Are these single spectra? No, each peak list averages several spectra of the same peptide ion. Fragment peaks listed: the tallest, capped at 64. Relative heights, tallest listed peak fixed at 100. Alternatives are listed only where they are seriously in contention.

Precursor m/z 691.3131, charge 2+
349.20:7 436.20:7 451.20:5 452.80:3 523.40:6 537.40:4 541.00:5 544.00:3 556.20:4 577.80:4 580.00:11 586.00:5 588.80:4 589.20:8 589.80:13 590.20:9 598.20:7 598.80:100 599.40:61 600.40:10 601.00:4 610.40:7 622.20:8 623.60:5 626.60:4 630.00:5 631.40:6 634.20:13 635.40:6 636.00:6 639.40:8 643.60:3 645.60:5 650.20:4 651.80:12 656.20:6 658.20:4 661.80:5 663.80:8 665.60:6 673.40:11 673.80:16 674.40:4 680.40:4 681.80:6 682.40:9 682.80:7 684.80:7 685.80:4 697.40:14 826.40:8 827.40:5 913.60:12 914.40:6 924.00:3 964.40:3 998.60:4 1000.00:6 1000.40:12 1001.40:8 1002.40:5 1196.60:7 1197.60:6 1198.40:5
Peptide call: NAPVSSESSSSSSR, firm
Modified residues: none
Matched intensity: 43%
Cleavages seen: 10 of 13
Order taken from the database: P3-V4, S12-R14
Assignments: 598.80 y12^2; 697.40 y7; 634.20 y13^2; 589.80 y12-H2O^2; 1000.40 y10; 913.60 y9; 682.40 precursor-H2O^2; 826.40 y8; 1001.40 y10 iso1; 349.20 y3; 436.20 y4; 1196.60 y12; 610.40 y6; 1197.60 y12 iso1; 914.40 y9 iso1; 523.40 y5; 451.20 b5-H2O; 680.40 y7-NH3; 556.20 b6

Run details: The sample comes from Danio rerio. Fragmentation mode: CID. Fragment m/z values are accurate only to about 0.5.